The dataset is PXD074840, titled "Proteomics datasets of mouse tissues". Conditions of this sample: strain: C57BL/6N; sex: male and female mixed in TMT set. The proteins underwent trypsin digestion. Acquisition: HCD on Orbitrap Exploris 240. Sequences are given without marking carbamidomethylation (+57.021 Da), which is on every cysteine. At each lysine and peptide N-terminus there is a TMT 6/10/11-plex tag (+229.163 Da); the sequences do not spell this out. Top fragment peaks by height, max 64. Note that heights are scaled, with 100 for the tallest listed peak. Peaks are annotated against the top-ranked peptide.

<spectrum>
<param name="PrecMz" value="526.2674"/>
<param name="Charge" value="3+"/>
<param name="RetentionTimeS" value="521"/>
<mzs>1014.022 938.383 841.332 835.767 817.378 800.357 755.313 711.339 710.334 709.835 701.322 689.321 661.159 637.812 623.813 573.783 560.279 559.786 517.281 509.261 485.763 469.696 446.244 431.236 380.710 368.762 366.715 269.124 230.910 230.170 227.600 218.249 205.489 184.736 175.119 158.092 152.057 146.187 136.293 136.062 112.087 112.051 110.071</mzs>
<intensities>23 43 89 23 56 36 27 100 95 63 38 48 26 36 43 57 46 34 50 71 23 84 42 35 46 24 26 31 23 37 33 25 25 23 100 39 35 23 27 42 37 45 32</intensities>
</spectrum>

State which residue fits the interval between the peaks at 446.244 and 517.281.
The two peaks differ by 71.037; this matches alanine (A), residue mass 71.037.

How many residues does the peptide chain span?
11 residues in total.

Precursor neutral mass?
Mass (neutral) 1575.780 Da, computed as (m/z − 1.00728) × 3.

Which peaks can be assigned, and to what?
112.087	Imm-R-NH3
158.092	y1-NH3
175.119	y1
230.170	whole tag
380.710	b5++
431.236	y3
446.244	b2
509.261	b7++
517.281	b3
560.279	y4
573.783	b8++
637.812	b9++
689.321	y5
800.357	y6-NH3
817.378	y6

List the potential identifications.
SEASRQEEQQR (prob. 99%)

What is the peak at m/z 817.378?
Peak m/z 817.378 -> y6: the last 6 residues (QEEQQR), charge 1+.